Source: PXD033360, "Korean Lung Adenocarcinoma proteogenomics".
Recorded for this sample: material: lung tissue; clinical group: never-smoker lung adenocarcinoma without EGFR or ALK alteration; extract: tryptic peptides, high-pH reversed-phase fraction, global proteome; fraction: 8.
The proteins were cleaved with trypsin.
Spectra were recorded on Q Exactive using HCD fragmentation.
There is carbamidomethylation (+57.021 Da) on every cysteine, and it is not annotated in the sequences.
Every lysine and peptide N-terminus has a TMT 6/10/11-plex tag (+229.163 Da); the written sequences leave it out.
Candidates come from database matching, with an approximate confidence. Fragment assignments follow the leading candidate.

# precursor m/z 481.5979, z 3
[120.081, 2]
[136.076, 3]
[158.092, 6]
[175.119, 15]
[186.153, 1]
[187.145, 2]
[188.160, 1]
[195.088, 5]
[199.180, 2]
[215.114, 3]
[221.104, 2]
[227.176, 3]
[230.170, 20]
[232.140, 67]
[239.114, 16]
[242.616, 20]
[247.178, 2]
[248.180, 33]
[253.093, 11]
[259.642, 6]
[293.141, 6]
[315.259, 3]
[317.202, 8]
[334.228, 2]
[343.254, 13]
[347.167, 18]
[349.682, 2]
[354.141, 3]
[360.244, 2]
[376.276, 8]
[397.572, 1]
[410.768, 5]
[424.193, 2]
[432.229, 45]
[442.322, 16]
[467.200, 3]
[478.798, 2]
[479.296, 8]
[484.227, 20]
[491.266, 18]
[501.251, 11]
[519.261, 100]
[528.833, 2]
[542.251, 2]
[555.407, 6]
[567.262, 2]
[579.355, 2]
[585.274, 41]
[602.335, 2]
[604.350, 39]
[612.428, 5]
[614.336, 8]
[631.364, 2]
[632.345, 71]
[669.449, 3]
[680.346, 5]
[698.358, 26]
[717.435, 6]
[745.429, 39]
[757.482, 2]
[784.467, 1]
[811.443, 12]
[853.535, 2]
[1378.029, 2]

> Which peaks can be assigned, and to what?
y1+ 175.119; y2+ 232.140; y3+ 347.167; y4+ 484.227; y4++ 242.616; y5+ 585.274; y5++ 293.141; y6+ 698.358; y6++ 349.682; y7+ 811.443; b1+ 317.202; b2+ 432.229; b3+ 519.261; b4+ 632.345; b5+ 745.429; y1-NH3+ 158.092; y2-NH3+ 215.114; y4-NH3+ 467.200; y5-H2O+ 567.262; y6-H2O+ 680.346; b3-H2O+ 501.251; b4-H2O+ 614.336; a3+ 491.266; a4+ 604.350; a5+ 717.435; int(IL-CO) 199.180; int(TH-H2O) 221.104; int(IL) 227.176; int(TH) 239.114; int(HD) 253.093; int(THD) 354.141; cleaved tag 230.170

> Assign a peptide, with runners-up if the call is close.
SDSILLTHDGR
Confidence: firm

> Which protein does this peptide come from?
Serine/threonine-protein kinase PAK 4 (PAK4, O96013), residues 443 to 453.

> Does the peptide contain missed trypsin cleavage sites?
Missed cleavages: none.

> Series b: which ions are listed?
b1, b2, b3, b4 and b5.